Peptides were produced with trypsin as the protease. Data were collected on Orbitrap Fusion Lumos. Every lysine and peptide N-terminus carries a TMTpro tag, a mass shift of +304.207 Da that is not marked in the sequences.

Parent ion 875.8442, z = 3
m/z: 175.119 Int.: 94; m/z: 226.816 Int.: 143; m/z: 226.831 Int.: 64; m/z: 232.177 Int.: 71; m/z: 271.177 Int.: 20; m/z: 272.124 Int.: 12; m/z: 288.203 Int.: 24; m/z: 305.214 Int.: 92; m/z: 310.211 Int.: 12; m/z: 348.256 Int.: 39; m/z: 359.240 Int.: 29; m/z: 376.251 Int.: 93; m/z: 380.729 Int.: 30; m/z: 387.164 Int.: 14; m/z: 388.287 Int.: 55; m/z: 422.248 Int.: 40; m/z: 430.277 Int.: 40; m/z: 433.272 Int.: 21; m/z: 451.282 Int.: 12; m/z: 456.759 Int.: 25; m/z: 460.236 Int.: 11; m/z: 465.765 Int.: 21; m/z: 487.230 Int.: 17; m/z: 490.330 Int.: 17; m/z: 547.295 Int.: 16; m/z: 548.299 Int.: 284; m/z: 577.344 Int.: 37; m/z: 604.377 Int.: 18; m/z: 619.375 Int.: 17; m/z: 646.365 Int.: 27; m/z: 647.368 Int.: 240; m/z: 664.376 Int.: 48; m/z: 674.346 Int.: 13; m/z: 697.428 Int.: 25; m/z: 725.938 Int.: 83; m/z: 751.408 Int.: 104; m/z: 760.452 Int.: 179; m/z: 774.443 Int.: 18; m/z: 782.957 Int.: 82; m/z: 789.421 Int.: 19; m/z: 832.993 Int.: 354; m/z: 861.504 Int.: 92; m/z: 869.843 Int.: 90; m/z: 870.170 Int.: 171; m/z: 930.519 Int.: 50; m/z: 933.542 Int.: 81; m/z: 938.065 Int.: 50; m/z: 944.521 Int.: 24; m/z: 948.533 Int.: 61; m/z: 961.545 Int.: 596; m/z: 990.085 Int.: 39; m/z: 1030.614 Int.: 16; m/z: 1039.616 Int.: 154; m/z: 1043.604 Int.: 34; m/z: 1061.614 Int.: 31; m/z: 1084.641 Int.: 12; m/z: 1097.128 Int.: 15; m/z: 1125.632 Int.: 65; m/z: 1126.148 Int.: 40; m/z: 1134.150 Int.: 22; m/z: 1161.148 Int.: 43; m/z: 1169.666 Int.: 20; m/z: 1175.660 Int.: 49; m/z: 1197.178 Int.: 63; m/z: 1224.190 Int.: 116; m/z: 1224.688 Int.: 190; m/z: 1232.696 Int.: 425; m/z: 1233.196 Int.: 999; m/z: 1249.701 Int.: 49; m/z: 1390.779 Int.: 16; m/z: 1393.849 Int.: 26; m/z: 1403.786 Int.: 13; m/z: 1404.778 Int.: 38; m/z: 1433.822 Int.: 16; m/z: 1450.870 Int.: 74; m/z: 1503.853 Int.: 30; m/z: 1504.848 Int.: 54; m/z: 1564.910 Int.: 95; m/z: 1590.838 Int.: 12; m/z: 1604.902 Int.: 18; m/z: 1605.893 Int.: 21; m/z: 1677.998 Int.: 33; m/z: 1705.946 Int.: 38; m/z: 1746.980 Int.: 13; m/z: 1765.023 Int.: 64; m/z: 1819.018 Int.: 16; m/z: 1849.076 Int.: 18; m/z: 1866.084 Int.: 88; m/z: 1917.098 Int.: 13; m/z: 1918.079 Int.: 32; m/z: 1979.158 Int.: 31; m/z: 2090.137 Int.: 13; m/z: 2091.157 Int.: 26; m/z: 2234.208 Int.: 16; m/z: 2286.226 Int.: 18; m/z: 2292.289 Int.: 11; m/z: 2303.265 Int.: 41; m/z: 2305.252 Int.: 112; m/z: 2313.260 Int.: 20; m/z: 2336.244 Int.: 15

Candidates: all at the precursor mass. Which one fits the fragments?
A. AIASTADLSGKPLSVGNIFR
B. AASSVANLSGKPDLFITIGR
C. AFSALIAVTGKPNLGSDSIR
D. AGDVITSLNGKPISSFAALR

Choice D, AGDVITSLNGKPISSFAALR.

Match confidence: near certain, 99%
Assignments:
y1 175.119
y2 288.203
y3 359.240
y4 430.277
y5 577.344
y6 664.376
y7 751.408
y9 961.545
y10 1393.849
y10++ 697.428
y11 1450.870
y11++ 725.938
y12 1564.910
y12++ 782.957
y13 1677.998
y14 1765.023
y15 1866.084
y15++ 933.542
y16 1979.158
y16++ 990.085
y17++ 1039.616
y18++ 1097.128
y19++ 1125.632
b1 376.251
b2 433.272
b3 548.299
b4 647.368
b5 760.452
b6 861.504
b7 948.533
b8 1061.614
b9 1175.660
b11++ 832.993
b13++ 938.065
b17++ 1134.150
b18++ 1169.666
y2-NH3 271.177
y6-H2O 646.365
y9-NH3 944.521
y12-NH3++ 774.443
y17-H2O++ 1030.614
b7-H2O 930.519
b8-H2O 1043.604
b18-NH3++ 1161.148
a1 348.256
a4 619.375
precursor-H2O+++ 869.843
precursor-NH3+++ 870.170
GDV internal 272.124
GK internal 490.330
NGK internal 604.377
cleaved tag 305.214